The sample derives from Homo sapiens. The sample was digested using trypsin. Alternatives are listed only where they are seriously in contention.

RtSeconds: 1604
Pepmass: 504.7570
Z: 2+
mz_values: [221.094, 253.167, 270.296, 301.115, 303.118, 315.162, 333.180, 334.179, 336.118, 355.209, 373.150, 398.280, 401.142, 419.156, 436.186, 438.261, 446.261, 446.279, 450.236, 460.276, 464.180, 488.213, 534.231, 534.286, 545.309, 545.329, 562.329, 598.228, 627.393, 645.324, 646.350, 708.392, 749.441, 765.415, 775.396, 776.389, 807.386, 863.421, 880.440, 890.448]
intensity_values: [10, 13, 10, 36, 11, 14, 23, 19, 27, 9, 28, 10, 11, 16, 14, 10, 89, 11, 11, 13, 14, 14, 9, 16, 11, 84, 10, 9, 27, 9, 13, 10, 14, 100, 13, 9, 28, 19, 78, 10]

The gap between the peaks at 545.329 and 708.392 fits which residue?
Subtraction gives 163.063, which matches the residue mass of tyrosine (Y) (163.063).

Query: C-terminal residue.
The residue is lysine (K).

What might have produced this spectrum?
- [Carbamidomethyl]-ADGYVLEGK [0.90]

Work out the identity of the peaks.
765.415 → y7
446.261 → y4
545.329 → y5
880.440 → y8
301.115 → b3
336.118 → internal DGY
333.180 → y3
863.421 → y8-NH3
464.180 → b4
315.162 → y3-H2O
436.186 → a4
708.392 → y6
221.094 → internal GY

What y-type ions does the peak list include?
y3, y4, y5, y6, y7 and y8.

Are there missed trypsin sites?
Missed cleavages: none.

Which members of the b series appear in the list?
b3 and b4.

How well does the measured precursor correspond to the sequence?
The expected m/z is 504.7535, making the error +7.0 ppm.